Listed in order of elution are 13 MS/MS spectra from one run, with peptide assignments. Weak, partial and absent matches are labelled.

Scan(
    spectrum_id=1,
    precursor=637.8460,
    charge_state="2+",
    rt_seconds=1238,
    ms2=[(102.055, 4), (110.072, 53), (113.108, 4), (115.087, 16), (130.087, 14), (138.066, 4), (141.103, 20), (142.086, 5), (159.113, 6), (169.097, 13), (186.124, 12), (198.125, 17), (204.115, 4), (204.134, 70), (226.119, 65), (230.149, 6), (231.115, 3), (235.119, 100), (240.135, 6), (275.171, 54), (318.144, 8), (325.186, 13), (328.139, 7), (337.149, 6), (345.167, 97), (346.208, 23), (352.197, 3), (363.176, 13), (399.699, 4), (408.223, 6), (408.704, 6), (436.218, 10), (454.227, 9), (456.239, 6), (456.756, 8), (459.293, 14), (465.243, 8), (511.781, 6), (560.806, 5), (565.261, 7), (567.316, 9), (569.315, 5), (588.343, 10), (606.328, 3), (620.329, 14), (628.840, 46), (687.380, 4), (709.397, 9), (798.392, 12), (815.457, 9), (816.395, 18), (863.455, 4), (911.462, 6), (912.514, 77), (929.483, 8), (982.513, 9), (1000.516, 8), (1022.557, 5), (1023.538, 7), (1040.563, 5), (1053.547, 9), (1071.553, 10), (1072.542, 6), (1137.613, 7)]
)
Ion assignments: no ion series assigned
Sequence: no reliable match

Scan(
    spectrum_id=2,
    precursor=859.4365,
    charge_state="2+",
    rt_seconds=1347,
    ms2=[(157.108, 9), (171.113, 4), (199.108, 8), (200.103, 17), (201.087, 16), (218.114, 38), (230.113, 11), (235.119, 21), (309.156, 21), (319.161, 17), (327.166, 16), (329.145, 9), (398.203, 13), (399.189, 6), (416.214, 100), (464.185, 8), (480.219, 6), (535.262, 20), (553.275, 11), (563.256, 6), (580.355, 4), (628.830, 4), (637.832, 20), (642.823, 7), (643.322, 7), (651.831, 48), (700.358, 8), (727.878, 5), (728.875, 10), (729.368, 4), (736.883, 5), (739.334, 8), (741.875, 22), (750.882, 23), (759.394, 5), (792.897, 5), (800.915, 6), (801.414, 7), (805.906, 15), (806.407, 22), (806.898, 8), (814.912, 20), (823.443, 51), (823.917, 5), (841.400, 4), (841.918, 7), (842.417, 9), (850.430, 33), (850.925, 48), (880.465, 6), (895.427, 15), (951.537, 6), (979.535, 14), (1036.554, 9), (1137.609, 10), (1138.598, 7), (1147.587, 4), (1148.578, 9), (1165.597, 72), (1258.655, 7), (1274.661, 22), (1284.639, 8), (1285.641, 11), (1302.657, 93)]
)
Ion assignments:
y2 +QA 218.114
y3 +T 319.161
y4 +P 416.214
y5 +H 553.275
y7 +GE 739.334
y9 +GV 895.427
b5 580.355
b8 +AGD 823.443
b9 +G 880.465
b10 +V 979.535
b11 +G 1036.554
b12 +E 1165.597
b13 +H 1302.657
b13 2+ 651.831
b14 2+ +P 700.358
b15 2+ +T 750.882
b16 2+ +Q 814.912
y2-H2O 200.103
y2-NH3 201.087
y4-H2O 398.203
y4-NH3 399.189
y5-H2O 535.262
b12-H2O 1147.587
b12-NH3 1148.578
b13-H2O 1284.639
b13-H2O 2+ 642.823
b13-NH3 2+ 643.322
b15-H2O 2+ 741.875
b16-H2O 2+ 805.906
a10 951.537
a12 1137.609
a13 1274.661
prec-H2O 2+ 850.430
prec-NH3 2+ 850.925
internal PT-CO 171.113
internal PT 199.108
internal TQ 230.113
internal HP 235.119
internal PTQ-H2O 309.156
internal PTQ 327.166
internal GDGV 329.145
b16-H2O 2+ isotope 806.407
b13-H2O isotope 1285.641
Sequence: RPVINAGDGVGEHPTQA (near certain)
Modifications: none | Cleavages seen: 10 of 16 | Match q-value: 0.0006 | Species: Homo sapiens

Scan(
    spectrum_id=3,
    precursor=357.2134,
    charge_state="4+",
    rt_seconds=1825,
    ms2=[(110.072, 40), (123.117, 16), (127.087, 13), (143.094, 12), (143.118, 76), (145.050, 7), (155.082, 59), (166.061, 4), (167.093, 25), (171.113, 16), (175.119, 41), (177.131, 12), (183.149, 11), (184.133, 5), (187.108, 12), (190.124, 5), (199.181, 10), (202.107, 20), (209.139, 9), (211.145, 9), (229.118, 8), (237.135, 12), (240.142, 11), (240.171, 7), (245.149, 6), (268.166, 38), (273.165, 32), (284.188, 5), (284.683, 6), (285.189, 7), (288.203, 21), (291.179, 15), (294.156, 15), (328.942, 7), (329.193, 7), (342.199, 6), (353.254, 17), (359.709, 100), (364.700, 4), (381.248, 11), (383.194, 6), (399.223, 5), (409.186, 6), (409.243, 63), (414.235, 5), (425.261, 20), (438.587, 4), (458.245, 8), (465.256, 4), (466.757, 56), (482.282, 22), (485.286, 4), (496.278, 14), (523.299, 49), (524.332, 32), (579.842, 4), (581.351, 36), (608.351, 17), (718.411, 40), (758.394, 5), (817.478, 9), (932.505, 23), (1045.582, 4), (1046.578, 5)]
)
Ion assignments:
y1 +R 175.119
y2 +L 288.203
y3 +H[Carbamidomethyl] 482.282
y4 +V 581.351
y4 2+ 291.179
y5 +H 718.411
y5 2+ 359.709
y5 3+ 240.142
y6 +V 817.478
y6 2+ 409.243
y6 3+ 273.165
y7 +D 932.505
y7 2+ 466.757
y8 +I 1045.582
y8 2+ 523.299
y9 2+ +L 579.842
y10 2+ +G 608.351
y11 4+ +P 328.942
b2 +LP 211.145
b3 +G 268.166
b4 +L 381.248
y3-NH3 465.256
y7-NH3 2+ 458.245
a2 183.149
a3 240.171
a4 353.254
internal PG-CO 127.087
internal GL-CO 143.118
internal PG 155.082
internal GL 171.113
internal VH-CO 209.139
internal ID 229.118
internal VH 237.135
internal VH[Carbamidomethyl] 294.156
internal LID 342.199
internal GLID 399.223
internal PGLID 496.278
imm. H 110.072
y11 4+ isotope 329.193
y8 isotope 1046.578
Sequence: LPGLIDVHVH[Carbamidomethyl]LR (likely)

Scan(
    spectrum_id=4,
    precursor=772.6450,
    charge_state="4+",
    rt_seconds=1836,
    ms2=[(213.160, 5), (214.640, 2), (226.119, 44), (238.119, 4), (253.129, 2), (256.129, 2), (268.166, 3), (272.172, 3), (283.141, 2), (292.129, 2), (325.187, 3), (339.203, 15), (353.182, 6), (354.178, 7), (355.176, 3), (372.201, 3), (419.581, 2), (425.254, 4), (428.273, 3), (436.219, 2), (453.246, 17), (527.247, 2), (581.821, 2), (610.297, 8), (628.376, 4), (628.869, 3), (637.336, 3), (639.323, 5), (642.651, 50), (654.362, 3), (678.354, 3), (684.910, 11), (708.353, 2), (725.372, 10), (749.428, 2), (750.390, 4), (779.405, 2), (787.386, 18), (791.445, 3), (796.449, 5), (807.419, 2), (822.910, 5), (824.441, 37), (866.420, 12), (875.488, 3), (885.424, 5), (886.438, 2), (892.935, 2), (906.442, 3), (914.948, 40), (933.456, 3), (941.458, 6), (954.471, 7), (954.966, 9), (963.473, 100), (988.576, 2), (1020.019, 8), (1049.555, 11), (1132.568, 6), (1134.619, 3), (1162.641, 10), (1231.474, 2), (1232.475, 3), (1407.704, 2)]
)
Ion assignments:
y2 +PR 272.172
y3 +R 428.273
y3 2+ 214.640
y5 +PE 654.362
y14 2+ 787.386
y15 2+ +A 822.910
y16 2+ +S 866.420
y17 2+ +P 914.948
y17 3+ 610.297
y18 2+ +P 963.473
y18 3+ 642.651
y19 2+ +L 1020.019
y21 2+ +PQ 1132.568
b2 +K[Carbamidomethyl]W 372.201
b6 725.372
b7 +V 824.441
b9 +PQ 1049.555
b10 +L 1162.641
b10 2+ 581.821
y5-NH3 637.336
y17-NH3 2+ 906.442
y18-H2O 2+ 954.471
y18-NH3 2+ 954.966
b2-NH3 355.176
b6-NH3 708.353
b7-NH3 807.419
a7 796.449
internal PQ 226.119
internal PSA-H2O 238.119
internal PSA 256.129
internal AVP 268.166
internal PQG 283.141
internal VPQ 325.187
internal PQL 339.203
internal PPSA 353.182
internal PQGA 354.178
internal PQGAV 453.246
Sequence: K[Carbamidomethyl]WPQGAVPQLPPSAPATSEMTTTPERPR (long shot); alternatively [Carbamidomethyl]-KWPQGAVPQLPPSAPATSEMTTTPERPR (long shot)

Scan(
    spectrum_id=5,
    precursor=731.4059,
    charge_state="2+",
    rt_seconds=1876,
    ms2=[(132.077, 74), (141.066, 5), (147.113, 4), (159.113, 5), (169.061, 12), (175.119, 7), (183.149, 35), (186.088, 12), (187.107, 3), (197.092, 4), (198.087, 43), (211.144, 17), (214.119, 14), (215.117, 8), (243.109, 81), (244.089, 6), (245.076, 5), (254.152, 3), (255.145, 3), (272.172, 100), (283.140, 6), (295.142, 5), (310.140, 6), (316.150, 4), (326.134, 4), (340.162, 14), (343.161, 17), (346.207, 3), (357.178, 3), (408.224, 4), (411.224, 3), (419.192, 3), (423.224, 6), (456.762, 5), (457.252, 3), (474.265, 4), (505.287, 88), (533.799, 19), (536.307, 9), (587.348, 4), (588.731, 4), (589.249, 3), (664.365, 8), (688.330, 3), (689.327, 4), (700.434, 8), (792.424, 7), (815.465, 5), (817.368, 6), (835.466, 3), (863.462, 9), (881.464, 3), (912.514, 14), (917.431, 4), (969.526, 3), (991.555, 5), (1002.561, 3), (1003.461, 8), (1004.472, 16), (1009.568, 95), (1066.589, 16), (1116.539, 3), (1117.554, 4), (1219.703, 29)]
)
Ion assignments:
y1 +K 147.113
y3 +QA 346.207
y4 +Q 474.265
y5 +L 587.348
y6 +L 700.434
y7 +D 815.465
y8 +P 912.514
y8 2+ 456.762
y9 +P 1009.568
y9 2+ 505.287
y11 +PL 1219.703
b2 +[Carbamidomethyl]-GQ 243.109
b3 +P 340.162
y9-H2O 991.555
internal PL-CO 183.149
internal PL 211.144
internal PPD 310.140
internal LPPD 423.224
internal PPDLL 536.307
internal PPDLLQ 664.365
Sequence: [Carbamidomethyl]-GQPLPPDLLQQAK (likely)

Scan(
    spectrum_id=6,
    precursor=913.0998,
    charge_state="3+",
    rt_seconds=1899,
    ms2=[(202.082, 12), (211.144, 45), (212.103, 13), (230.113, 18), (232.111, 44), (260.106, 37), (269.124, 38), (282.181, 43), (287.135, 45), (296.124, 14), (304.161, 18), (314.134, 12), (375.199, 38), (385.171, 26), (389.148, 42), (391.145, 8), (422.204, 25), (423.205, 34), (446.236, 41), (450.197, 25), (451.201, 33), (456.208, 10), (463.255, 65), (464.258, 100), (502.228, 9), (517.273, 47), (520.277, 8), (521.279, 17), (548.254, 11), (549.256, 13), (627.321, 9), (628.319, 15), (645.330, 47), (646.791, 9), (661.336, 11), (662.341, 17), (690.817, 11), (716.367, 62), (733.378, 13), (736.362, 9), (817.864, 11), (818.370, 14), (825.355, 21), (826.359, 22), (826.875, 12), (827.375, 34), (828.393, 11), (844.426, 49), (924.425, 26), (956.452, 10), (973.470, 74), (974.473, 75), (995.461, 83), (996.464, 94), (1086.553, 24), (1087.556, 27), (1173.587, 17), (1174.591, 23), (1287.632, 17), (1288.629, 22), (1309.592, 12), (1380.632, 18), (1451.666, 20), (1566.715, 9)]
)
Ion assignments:
y2 +ER 304.161
y3 +A 375.199
y4 +A 446.236
y5 +A 517.273
y6 +Q 645.330
y7 +A 716.367
y8 +Q 844.426
y9 +E 973.470
y10 +L 1086.553
y11 +S 1173.587
y12 +N 1287.632
b2 +[Carbamidomethyl]-MA 260.106
b3 +E 389.148
b4 +I 502.228
b7 +GEH 825.355
b8 +V 924.425
b9 +A 995.461
y2-NH3 287.135
y6-H2O 627.321
b16-NH3 2+ 817.864
a2 232.111
internal NS 202.082
internal PSE-H2O 296.124
internal PSE 314.134
internal APSE 385.171
internal PSEAA 456.208
b16-NH3 2+ isotope 818.370
b7 isotope 826.359
y9 isotope 974.473
b9 isotope 996.464
y10 isotope 1087.556
y11 isotope 1174.591
y12 isotope 1288.629
Sequence: [Carbamidomethyl]-MAEIGEHVAPSEAANSLEQAQAAAER (likely); alternatively M[Carbamidomethyl]AEIGEHVAPSEAANSLEQAQAAAER (long shot)

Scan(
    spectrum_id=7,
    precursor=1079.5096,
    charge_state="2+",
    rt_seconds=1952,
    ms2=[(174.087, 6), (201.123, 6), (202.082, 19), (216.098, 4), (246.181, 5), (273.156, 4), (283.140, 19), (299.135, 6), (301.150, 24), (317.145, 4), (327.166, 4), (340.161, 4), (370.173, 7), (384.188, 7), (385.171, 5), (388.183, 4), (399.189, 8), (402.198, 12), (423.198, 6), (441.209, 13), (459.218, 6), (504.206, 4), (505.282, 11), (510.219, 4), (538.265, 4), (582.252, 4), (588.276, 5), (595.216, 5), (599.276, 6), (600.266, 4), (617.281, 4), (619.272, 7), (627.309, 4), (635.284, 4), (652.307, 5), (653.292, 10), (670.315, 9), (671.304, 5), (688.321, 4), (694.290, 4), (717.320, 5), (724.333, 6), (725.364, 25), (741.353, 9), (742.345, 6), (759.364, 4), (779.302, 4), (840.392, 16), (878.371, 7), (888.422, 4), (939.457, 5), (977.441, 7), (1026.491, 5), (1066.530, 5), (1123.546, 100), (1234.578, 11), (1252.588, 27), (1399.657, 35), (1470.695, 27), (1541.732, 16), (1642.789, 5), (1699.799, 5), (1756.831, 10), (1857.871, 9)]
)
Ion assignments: no ion series assigned
Sequence: no peptide assigned

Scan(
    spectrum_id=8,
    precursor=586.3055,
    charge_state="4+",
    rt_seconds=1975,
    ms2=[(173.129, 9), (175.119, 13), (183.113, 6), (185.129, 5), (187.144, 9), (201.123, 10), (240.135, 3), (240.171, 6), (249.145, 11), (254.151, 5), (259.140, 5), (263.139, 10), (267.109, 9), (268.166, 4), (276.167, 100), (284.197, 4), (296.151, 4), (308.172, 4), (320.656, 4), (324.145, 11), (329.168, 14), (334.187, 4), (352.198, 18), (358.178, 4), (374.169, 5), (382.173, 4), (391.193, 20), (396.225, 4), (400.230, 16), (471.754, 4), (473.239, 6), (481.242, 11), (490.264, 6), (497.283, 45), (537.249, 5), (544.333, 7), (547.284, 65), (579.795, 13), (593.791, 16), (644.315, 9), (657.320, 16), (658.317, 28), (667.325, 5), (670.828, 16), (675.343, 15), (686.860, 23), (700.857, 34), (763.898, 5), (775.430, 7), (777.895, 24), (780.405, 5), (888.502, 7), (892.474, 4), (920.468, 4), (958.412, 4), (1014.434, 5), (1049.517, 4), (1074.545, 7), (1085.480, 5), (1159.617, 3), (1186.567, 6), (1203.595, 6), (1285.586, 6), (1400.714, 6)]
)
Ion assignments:
y1 +R 175.119
y2 +T 276.167
y3 +D 391.193
y4 +V 490.264
y5 +G 547.284
y6 +Q 675.343
y9 2+ +PGL 471.754
b3 +TLH 352.198
b4 +E 481.242
b5 +W 667.325
b6 +L 780.405
b10 2+ 644.315
b11 +I 1400.714
b11 2+ 700.857
b13 2+ +PG 777.895
y2-NH3 259.140
y3-NH3 374.169
y4-NH3 473.239
y6-NH3 658.317
y6-H2O 2+ 329.168
b3-H2O 334.187
a2 187.144
internal HE 267.109
internal GIP 268.166
internal PGLQ 396.225
Sequence: TLHEWLQQH[Carbamidomethyl]GIPGLQGVDTR (likely)

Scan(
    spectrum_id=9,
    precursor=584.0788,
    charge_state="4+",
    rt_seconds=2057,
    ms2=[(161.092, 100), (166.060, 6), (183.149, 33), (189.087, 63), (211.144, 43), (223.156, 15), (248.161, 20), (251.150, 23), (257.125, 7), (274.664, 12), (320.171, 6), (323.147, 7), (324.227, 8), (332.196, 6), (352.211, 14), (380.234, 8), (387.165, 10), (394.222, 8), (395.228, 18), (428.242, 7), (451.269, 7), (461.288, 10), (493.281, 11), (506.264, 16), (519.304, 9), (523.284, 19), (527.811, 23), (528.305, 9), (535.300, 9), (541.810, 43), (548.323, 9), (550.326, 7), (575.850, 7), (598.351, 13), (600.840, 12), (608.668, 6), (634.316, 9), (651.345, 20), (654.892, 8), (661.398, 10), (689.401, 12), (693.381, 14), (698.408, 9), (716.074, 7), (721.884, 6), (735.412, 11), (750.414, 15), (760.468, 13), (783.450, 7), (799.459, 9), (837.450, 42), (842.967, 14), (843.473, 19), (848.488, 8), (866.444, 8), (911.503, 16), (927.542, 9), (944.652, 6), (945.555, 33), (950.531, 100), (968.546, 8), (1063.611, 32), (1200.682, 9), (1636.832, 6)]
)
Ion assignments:
y2 +TK 248.161
y3 +F 395.228
y4 +Q 523.284
y5 +Q 651.345
y6 +V 750.414
y7 +S 837.450
y8 +L 950.531
y9 +I 1063.611
y10 +H 1200.682
y10 2+ 600.840
y12 2+ +GQ 693.381
y14 2+ +LV 799.459
y15 2+ +S 842.967
y16 2+ +H 911.503
b2 +TS 189.087
y4-NH3 506.264
y5-NH3 634.316
b15-H2O 2+ 783.450
a2 161.092
internal PL-CO 183.149
internal PL 211.144
internal LH-CO 223.156
internal LH 251.150
internal QQ 257.125
internal GQH 323.147
internal PLL 324.227
internal LLHS 451.269
internal PLLH 461.288
internal PLLHS 548.323
y15 2+ isotope 843.473
Sequence: TSPLLHSLVGQHILSVQQFTK (near certain)
Modifications: none | Cleavages seen: 14 of 20 | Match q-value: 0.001 | Species: Homo sapiens

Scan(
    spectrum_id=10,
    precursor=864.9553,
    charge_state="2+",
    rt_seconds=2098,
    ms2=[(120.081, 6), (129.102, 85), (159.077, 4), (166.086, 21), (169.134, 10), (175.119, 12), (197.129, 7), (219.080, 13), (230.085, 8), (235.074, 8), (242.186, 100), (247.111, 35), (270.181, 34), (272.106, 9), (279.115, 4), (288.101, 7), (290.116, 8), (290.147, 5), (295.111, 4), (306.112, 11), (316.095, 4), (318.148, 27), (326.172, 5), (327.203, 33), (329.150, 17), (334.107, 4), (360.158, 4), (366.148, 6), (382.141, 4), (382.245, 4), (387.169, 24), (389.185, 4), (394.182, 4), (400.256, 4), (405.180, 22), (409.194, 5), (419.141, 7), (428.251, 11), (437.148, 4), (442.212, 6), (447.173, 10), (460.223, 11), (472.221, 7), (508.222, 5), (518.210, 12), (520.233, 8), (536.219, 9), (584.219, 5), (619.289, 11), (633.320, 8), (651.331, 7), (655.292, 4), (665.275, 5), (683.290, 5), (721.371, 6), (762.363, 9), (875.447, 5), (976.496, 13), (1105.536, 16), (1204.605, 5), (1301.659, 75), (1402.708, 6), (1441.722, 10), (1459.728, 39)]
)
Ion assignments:
y1 +R 175.119
y2 +D 290.147
y4 +TE 520.233
y5 +L 633.320
y6 +E 762.363
y7 +I 875.447
y8 +T 976.496
y9 +E 1105.536
y10 +V 1204.605
y11 +P 1301.659
y11 2+ 651.331
y12 +T 1402.708
y13 +G 1459.728
b2 +[Carbamidomethyl]-VL 270.181
b3 +G 327.203
b4 +T 428.251
y13-H2O 1441.722
a1 129.102
a2 242.186
a4 400.256
internal GT 159.077
internal PV-CO 169.134
internal PV 197.129
internal PVE 326.172
Sequence: [Carbamidomethyl]-VLGTPVETIELTEDR (toss-up)

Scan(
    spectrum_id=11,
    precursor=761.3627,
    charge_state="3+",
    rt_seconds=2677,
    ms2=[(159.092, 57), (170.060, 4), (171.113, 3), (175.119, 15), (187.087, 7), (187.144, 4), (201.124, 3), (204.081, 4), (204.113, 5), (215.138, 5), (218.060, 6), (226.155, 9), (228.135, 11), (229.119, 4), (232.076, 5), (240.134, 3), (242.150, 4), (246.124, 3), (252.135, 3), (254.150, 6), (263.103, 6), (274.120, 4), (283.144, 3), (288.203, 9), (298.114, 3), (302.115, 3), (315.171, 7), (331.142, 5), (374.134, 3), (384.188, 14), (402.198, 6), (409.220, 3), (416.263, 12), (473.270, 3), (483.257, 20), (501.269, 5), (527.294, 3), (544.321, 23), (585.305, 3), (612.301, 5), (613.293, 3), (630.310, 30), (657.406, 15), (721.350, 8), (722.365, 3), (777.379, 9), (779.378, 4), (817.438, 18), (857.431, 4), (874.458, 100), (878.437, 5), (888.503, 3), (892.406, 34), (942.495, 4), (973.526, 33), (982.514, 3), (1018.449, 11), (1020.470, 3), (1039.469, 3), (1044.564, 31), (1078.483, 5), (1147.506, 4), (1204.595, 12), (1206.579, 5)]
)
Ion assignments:
y1 +R 175.119
y2 +L 288.203
y3 +Q 416.263
y4 +Q 544.321
y5 +I 657.406
y6 +C[Carbamidomethyl] 817.438
y6 2+ 409.220
y7 +G 874.458
y8 +V 973.526
y9 +A 1044.564
y10 +C[Carbamidomethyl] 1204.595
b1 +[Carbamidomethyl]-I 171.113
b2 +G 228.135
b4 +SS 402.198
b5 +V 501.269
b6 +E 630.310
b7 +F 777.379
b8 +D 892.406
b9 +W 1078.483
y4-NH3 527.294
y7-NH3 857.431
b4-H2O 384.188
b5-H2O 483.257
b6-H2O 612.301
a5 473.270
internal VE-CO 201.124
internal C[Carbamidomethyl]A-CO 204.081
internal GC[Carbamidomethyl] 218.060
internal VE 229.119
internal C[Carbamidomethyl]A 232.076
internal IQ 242.150
internal FD 263.103
internal DW-CO 274.120
internal DW 302.115
internal C[Carbamidomethyl]AV 331.142
imm. W 159.092
Sequence: [Carbamidomethyl]-IGSSVEFDWC[Carbamidomethyl]AVGC[Carbamidomethyl]IQQLR (very likely)
Modifications: carbamidomethylation on the N-terminus, carbamidomethylation on C10 and carbamidomethylation on C14 | Cleavages seen: 17 of 18 | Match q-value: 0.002 | Species: Homo sapiens

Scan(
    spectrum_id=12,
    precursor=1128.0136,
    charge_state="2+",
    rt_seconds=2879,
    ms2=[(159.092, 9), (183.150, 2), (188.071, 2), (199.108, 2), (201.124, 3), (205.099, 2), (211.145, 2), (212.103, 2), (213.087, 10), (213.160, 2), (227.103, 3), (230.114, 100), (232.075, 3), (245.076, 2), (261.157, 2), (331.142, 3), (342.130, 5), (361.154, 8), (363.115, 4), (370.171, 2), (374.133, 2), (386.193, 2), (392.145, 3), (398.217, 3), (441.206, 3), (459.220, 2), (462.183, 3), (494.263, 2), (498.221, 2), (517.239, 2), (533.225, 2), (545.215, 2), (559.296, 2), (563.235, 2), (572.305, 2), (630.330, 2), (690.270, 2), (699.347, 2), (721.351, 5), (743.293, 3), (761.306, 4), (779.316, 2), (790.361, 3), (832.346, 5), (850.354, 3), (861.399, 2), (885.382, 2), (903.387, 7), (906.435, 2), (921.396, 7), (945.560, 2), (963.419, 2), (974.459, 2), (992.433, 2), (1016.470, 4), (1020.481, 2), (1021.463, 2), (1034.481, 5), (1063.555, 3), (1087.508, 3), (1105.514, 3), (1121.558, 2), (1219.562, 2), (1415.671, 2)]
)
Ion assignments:
y2 +PN 230.114
y3 +M 361.154
b2 +ED 245.076
b3 +F 392.145
b8 779.316
b9 +A 850.354
b10 +A 921.396
b11 +L 1034.481
b12 +A 1105.514
b14 +GG 1219.562
y2-H2O 212.103
y2-NH3 213.087
b3-H2O 374.133
b7-H2O 690.270
b8-H2O 761.306
b9-H2O 832.346
b10-H2O 903.387
b11-H2O 1016.470
b12-H2O 1087.508
b16-H2O 1415.671
internal C[Carbamidomethyl]A 232.075
internal VC[Carbamidomethyl]A 331.142
internal C[Carbamidomethyl]AM 363.115
internal MVC[Carbamidomethyl]A 462.183
Sequence: EDFASGTAAALAGGITMVC[Carbamidomethyl]AMPN (very likely)
Modifications: carbamidomethylation on C19 | Cleavages seen: 10 of 22 | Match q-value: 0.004 | Species: Homo sapiens

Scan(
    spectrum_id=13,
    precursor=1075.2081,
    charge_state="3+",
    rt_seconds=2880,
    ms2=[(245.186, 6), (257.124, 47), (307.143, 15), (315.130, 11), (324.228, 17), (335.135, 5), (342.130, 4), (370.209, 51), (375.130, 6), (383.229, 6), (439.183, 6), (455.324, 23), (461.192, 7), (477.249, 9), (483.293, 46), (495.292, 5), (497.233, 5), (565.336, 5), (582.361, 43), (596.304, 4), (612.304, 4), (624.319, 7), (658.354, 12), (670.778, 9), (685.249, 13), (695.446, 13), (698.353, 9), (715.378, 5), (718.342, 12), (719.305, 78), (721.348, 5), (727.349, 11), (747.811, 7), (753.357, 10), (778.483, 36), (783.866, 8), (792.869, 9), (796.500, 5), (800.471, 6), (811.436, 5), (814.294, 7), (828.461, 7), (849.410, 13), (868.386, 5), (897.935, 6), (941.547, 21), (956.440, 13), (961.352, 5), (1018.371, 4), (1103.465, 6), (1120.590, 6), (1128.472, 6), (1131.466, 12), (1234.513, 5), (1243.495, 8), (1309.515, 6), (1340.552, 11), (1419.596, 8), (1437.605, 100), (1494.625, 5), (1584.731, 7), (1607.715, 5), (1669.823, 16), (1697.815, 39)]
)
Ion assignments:
y2 +C[Carbamidomethyl]K 307.143
y4 +GL 477.249
y5 +F 624.319
y6 +E 753.357
y7 +D 868.386
y9 +EM 1128.472
y10 +D 1243.495
y11 +P 1340.552
y11 2+ 670.778
y12 +P 1437.605
y12 2+ 719.305
y14 +GI 1607.715
b2 +[Carbamidomethyl]-AQ 257.124
b3 +I 370.209
b4 +L 483.293
b5 +V 582.361
b6 +L 695.446
b7 +T 796.500
y12-H2O 1419.596
b5-NH3 565.336
b7-H2O 778.483
b8-H2O 941.547
internal PLI 324.228
internal GNY 335.135
internal PDE 342.130
internal PPDE 439.183
internal PLIGN 495.292
internal PLIGNY 658.354
internal PPDEMD 685.249
Sequence: [Carbamidomethyl]-AQILVLTYPLIGNYGIPPDEMDEFGLC[Carbamidomethyl]K (likely)

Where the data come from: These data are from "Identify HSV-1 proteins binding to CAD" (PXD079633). The specimen is from Homo sapiens. The sample: strain: HEK293T; material: cell lysate; genotype: overexpression of Flag-tagged CAD; treatment: HSV-1 infection. Cleaved with trypsin. Acquisition: HCD on Q Exactive.